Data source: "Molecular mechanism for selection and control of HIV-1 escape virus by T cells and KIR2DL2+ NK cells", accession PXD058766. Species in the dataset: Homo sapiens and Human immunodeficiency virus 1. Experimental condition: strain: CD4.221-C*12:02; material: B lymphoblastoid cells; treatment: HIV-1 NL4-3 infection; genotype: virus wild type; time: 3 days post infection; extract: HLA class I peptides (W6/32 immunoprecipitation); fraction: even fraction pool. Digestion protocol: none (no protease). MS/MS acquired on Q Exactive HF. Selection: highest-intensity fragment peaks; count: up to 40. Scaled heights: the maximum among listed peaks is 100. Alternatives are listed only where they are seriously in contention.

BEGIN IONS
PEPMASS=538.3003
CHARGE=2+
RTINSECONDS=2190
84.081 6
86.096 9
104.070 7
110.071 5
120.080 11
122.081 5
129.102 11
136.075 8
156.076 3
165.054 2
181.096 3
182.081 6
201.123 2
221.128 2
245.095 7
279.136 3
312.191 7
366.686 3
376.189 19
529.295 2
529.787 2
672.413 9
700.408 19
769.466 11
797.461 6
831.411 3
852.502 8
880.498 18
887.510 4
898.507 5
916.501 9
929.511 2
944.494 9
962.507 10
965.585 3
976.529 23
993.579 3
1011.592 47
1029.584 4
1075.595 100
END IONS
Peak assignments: 1075.595: p; 376.189: y3; 700.408: b6; 880.498: b8-CH4SO; 769.466: a7; 944.494: b8; 672.413: a6; 86.096: immonium L/I; 916.501: a8; 312.191: y3-CH4SO; 84.081: immonium K-NH3; 797.461: b7; 887.510: y7; 279.136: y2; 529.295: p-H2O++; 529.787: p-NH3++
Call: STKRNIPM(+15.99)L
Match confidence: firm, 99%
Modified residues: oxidation on M8 | Chemical formula: C45H82N14O14S | Monoisotopic mass: 1074.5856 Da | Explained intensity: 56% | Bond coverage: 4 of 8 | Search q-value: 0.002 | Order not shown by the fragments: S1-T2, K3-I6